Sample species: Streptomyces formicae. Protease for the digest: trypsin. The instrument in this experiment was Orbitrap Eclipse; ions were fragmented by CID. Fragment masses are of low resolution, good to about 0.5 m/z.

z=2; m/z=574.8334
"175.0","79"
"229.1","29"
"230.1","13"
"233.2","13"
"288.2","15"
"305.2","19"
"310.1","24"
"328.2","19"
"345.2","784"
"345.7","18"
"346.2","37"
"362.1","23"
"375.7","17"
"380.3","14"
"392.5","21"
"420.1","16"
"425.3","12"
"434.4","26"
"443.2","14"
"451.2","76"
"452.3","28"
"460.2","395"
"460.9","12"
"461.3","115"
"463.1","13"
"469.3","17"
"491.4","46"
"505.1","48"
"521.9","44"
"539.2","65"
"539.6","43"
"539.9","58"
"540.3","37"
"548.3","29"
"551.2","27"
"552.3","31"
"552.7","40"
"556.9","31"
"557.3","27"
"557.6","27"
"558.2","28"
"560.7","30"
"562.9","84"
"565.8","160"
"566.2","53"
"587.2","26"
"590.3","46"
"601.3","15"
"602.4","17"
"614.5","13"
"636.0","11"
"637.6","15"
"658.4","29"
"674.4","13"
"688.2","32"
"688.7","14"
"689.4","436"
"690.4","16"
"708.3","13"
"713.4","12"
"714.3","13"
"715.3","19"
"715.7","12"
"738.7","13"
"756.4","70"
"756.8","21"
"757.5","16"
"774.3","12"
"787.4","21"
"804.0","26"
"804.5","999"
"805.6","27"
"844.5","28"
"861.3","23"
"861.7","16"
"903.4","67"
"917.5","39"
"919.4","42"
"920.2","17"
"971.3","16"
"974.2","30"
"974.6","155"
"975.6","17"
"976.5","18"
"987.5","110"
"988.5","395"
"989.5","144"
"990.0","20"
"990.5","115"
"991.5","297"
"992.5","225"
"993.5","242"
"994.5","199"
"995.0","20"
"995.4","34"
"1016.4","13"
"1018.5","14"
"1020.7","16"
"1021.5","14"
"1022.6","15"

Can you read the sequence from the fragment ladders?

Precursor record: m/z 574.8334 | charge 2+ | neutral mass 1147.652 Da.

Start at 19.018 (water plus a proton) and follow the y series from the C-terminus:
y ion 345.2: +326.2 = a mass that would fit Y + Y
y ion 460.2: +115.0 = D
y ion 658.4: +198.2 = tentatively P + T, or V + V, order unknown
Taking the last y ion from MH+ leaves 490.3 = tentatively W, or A + D, or E + G, or S + V, after taking off the terminal +304.21, order unknown

The b ladder begins at 1.007 (a proton) and is read from the N-terminus:
b1 434.4: +433.4 = E with the terminal +304.21
b2 491.4: +57.0 = G
b3 590.3: +98.9 = V
b4 689.4: +99.1 = V
b5 804.5: +115.1 = D
b7 974.6: +170.1 = tentatively A + V, or G + L/I, order unknown
Beyond the last b ion, up to the whole peptide (MH+, less water): 156.0 = R

These singly charged ions give only part of the sequence: [TMTpro]-EGVVD{170.1}R.

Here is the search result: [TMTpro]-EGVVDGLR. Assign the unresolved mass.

- GL: calculated 170.106, observed 170.1
The peptide's calculated mass is 1147.652 Da.

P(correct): 99%
Matched peaks: {"y3": 345.2, "b1": 434.4, "y4": 460.2, "b2": 491.4, "parent-H2O(2+)": 565.8, "b3": 590.3, "y6": 658.4, "b4": 689.4, "b4+i": 690.4, "b5": 804.5, "b5+i": 805.6, "b7": 974.6, "b7+i": 975.6}